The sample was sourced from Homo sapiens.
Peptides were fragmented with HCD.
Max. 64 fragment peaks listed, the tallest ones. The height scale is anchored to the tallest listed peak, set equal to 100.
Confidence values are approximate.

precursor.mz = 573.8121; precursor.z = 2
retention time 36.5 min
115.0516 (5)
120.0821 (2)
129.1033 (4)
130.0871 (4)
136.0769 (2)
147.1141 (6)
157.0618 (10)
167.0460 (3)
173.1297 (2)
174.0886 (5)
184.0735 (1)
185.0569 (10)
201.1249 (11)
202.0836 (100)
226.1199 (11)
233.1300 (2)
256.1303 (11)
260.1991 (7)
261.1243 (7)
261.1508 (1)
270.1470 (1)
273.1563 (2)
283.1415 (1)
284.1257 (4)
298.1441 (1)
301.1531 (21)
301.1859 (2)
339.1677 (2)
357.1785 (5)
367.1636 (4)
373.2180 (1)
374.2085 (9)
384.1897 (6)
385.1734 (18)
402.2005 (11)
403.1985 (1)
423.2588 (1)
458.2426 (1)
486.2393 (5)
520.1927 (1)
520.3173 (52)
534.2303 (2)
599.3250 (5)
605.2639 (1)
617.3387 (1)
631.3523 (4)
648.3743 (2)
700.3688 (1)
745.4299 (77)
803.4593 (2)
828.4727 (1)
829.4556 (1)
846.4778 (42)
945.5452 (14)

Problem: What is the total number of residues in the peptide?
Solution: 10 amino acid residues.

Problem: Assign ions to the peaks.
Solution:
* 147.1141 = y1
* 260.1991 = y2
* 423.2588 = y3
* 520.3173 = y4
* 648.3743 = y5
* 745.4299 = y6
* 373.2180 = y6²⁺
* 846.4778 = y7
* 945.5452 = y8
* 202.0836 = b2
* 301.1531 = b3
* 402.2005 = b4
* 129.1033 = y1-H2O
* 130.0871 = y1-NH3
* 631.3523 = y5-NH3
* 828.4727 = y7-H2O
* 829.4556 = y7-NH3
* 184.0735 = b2-H2O
* 185.0569 = b2-NH3
* 283.1415 = b3-H2O
* 284.1257 = b3-NH3
* 384.1897 = b4-H2O
* 385.1734 = b4-NH3
* 174.0886 = a2
* 273.1563 = a3
* 374.2085 = a4
* 173.1297 = internal VT-CO
* 201.1249 = internal VT
* 226.1199 = internal PQ
* 233.1300 = internal PY-CO
* 261.1243 = internal PY
* 486.2393 = internal PQPY
* 599.3250 = internal PQPYL
* 136.0769 = immonium Y

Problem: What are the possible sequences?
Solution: SNVTPQPYLK [99%]

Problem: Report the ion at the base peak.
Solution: For m/z 202.0836, the assignment is b2: the first 2 residues (SN), charge 1+.

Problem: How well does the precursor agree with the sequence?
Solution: Compared with the calculated m/z (573.8113), the error amounts to +1.4 ppm.